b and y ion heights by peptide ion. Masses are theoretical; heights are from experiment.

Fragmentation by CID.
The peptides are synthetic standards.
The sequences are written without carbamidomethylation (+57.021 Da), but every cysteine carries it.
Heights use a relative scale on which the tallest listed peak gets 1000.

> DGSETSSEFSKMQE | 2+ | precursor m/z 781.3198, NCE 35
260.0877   26 [b3]
276.1190   69 [y2]
389.1303   25 [b4]
407.1595   67 [y3]
490.1780   41 [b5]
493.2184   8 [y8++]
535.2545   115 [y4]
577.2100   63 [b6]
578.2437   72 [b11++]
587.2582   57 [y10++]
622.2865   160 [y5]
643.7639   127 [b12++]
651.7795   60 [y11++]
664.2421   59 [b7]
695.2956   72 [y12++]
707.7932   1000 [b13++]
723.8063   440 [y13++]
769.3549   172 [y6]
793.2846   26 [b8]
898.3975   90 [y7]
940.3530   132 [b9]
985.4295   91 [y8]
1027.3851   100 [b10]
1072.4615   88 [y9]
1155.4800   226 [b11]
1173.5093   55 [y10]
1286.5205   211 [b12]
1302.5519   10 [y11]
1389.5839   2 [y12]
1414.5791   23 [b13]

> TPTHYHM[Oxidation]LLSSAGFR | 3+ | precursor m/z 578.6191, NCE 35
175.1190   3 [y1]
190.1080   6 [y3++]
199.1077   36 [b2]
219.1108   4 [b4++]
300.1554   74 [b3]
322.1874   19 [y2]
369.1719   69 [b6++]
369.2007   69 [y7++]
379.2088   121 [y3]
437.2143   44 [b4]
442.6896   338 [b7++]
450.2459   159 [y4]
499.2317   756 [b8++]
499.2604   756 [y9++]
537.2780   335 [y5]
555.7737   962 [b9++]
567.7899   136 [y10++]
599.2897   148 [b10++]
600.2776   20 [b5]
624.3100   1000 [y6]
642.8057   77 [b11++]
649.3215   125 [y11++]
678.3243   52 [b12++]
706.8350   33 [b13++]
717.8510   426 [y12++]
737.3365   493 [b6]
737.3940   493 [y7]
768.3748   163 [y13++]
816.9012   26 [y14++]
850.4781   105 [y8]
884.3719   16 [b7]
997.4560   48 [b8]
997.5135   48 [y9]
1134.5724   5 [y10]
1297.6357   3 [y11]

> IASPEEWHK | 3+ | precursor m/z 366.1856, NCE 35
147.1128   8 [y1]
185.1284   116 [b2]
235.6292   20 [y3++]
272.1605   11 [b3]
284.1717   7 [y2]
300.1505   44 [y4++]
369.2133   1 [b4]
413.1981   212 [y6++]
456.7141   983 [y7++]
470.2510   14 [y3]
475.7220   11 [b8++]
492.2327   1000 [y8++]
498.2558   19 [b5]
599.2936   12 [y4]
627.2985   4 [b6]
728.3362   4 [y5]
813.3777   1 [b7]
825.3890   15 [y6]

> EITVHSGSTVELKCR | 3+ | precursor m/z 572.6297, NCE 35
168.0784   1 [y2++]
175.1190   20 [y1]
232.1259   13 [y3++]
243.1339   56 [b2]
288.6679   172 [y4++]
334.1741   13 [b6++]
335.1496   148 [y2]
344.1816   163 [b3]
353.1892   58 [y5++]
402.7234   41 [y6++]
406.2009   11 [b8++]
443.2500   53 [b4]
453.2473   59 [y7++]
463.2446   166 [y3]
506.2589   17 [b10++]
525.2740   194 [y9++]
568.7900   110 [y10++]
576.3286   77 [y4]
580.3090   38 [b5]
627.3223   10 [b12++]
637.3195   801 [y11++]
667.3409   20 [b6]
686.8537   188 [y12++]
691.3698   25 [b13++]
705.3712   182 [y5]
724.3624   21 [b7]
737.3776   1000 [y13++]
771.3851   67 [b14++]
804.4396   20 [y6]
811.3945   20 [b8]
905.4873   17 [y7]
912.4421   19 [b9]
992.5193   6 [y8]
1011.5106   5 [b10]
1049.5408   9 [y9]
1136.5729   10 [y10]
1140.5531   12 [b11]
1253.6372   6 [b12]

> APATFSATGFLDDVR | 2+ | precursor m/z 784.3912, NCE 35
240.1343   25 [b3]
274.1874   906 [y2]
341.1819   66 [b4]
389.2143   136 [y3]
411.2112   33 [y7++]
488.2504   113 [b5]
497.2536   8 [y9++]
504.2412   183 [y4]
575.2824   64 [b6]
614.3038   25 [y11++]
617.3253   246 [y5]
646.3195   120 [b7]
664.8277   27 [y12++]
700.3463   17 [y13++]
747.3672   108 [b8]
748.8726   213 [y14++]
764.3937   254 [y6]
804.3887   47 [b9]
821.4152   875 [y7]
922.4629   905 [y8]
951.4570   85 [b10]
993.5000   495 [y9]
1064.5411   99 [b11]
1080.5320   1000 [y10]
1179.5681   137 [b12]
1227.6005   445 [y11]
1294.5950   978 [b13]
1328.6481   234 [y12]
1393.6635   68 [b14]
1399.6852   127 [y13]
1496.7380   1 [y14]

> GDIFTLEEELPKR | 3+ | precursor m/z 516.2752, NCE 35
173.0557   15 [b2]
175.1190   1 [y1]
257.1790   9 [y4++]
286.1397   87 [b3]
303.2139   1 [y2]
321.7003   6 [y5++]
386.2216   12 [y6++]
400.2667   7 [y3]
433.2082   49 [b4]
450.7429   74 [y7++]
507.2849   82 [y8++]
513.3508   1 [y4]
534.2559   20 [b5]
557.8088   330 [y9++]
631.3430   1000 [y10++]
647.3399   16 [b6]
687.8850   281 [y11++]
745.3985   1 [y12++]
771.4359   1 [y6]
776.3825   3 [b7]
900.4785   1 [y7]
905.4251   1 [b8]
1034.4677   2 [b9]
1147.5518   1 [b10]

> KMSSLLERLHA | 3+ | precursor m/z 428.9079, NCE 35
130.5750   32 [b2++]
170.6026   4 [y3++]
174.0910   5 [b3++]
217.6070   25 [b4++]
227.1139   390 [y2]
248.6532   209 [y4++]
260.1427   70 [b2]
274.1490   8 [b5++]
313.1745   129 [y5++]
330.6911   60 [b6++]
340.1979   158 [y3]
347.1747   27 [b3]
369.7165   440 [y6++]
426.2585   2 [y7++]
434.2068   53 [b4]
469.7745   505 [y8++]
473.2629   186 [b8++]
496.2990   361 [y4]
529.8050   671 [b9++]
547.2908   338 [b5]
578.8108   308 [y10++]
598.3344   739 [b10++]
625.3416   1000 [y5]
660.3749   51 [b6]
738.4257   505 [y6]
789.4175   48 [b7]
851.5098   80 [y7]
938.5418   93 [y8]
945.5186   5 [b8]
1025.5739   53 [y9]
1058.6027   4 [b9]

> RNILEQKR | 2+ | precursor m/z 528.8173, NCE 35
175.1190   417 [y1]
249.1634   2 [b4++]
271.1513   20 [b2]
280.6612   9 [y4++]
303.2139   45 [y2]
337.2032   6 [y5++]
384.2354   87 [b3]
431.2725   317 [y3]
450.7667   244 [y7++]
497.3195   260 [b4]
560.3151   30 [y4]
626.3621   459 [b5]
673.3992   134 [y5]
754.4206   234 [b6]
786.4832   120 [y6]
882.5156   1000 [b7]
900.5261   273 [y7]

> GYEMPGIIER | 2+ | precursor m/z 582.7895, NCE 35
342.7056   5 [y6++]
472.7471   3 [y8++]
481.1751   821 [b4]
530.3297   56 [y4]
554.2788   26 [y9++]
587.3511   160 [y5]
635.2494   30 [b6]
684.4039   913 [y6]
748.3334   344 [b7]
815.4444   1000 [y7]
861.4175   132 [b8]
944.4870   527 [y8]
990.4601   48 [b9]

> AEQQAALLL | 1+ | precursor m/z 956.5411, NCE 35
329.1456   5 [b3]
358.2700   1 [y3]
429.3072   3 [y4]
457.2041   10 [b4]
500.3443   2 [y5]
528.2413   30 [b5]
599.2784   57 [b6]
628.4028   5 [y6]
712.3624   387 [b7]
756.4614   12 [y7]
825.4465   1000 [b8]
885.5040   1 [y8]